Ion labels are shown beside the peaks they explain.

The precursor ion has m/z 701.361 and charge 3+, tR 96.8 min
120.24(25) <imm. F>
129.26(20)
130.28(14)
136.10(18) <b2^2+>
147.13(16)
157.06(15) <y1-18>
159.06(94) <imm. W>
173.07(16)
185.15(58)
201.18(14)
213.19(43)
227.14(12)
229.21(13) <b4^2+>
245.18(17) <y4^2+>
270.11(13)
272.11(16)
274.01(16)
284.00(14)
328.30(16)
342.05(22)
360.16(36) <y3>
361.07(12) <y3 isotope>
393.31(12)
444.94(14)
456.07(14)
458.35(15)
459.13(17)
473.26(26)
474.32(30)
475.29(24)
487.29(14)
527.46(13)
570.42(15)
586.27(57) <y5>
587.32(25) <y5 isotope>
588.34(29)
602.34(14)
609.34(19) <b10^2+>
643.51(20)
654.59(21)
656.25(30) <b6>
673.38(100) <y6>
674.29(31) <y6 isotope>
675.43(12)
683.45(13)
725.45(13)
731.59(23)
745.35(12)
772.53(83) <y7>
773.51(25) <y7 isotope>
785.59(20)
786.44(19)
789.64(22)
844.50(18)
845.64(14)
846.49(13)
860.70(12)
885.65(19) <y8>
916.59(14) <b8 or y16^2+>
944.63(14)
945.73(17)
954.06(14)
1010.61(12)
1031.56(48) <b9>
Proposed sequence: (+43.01)-VKEGQAFIDWLVSPEGQR, 70%
Precursor neutral mass: 2101.061 Da

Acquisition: Organism: Methylorubrum extorquens PA1. Recorded for this sample: strain: PA1; material: bacterial cells. Proteolytic enzyme: trypsin. Spectra from Orbitrap Fusion, fragmentation method HCD. Low-resolution MS/MS; allow 0.5 m/z on fragment masses.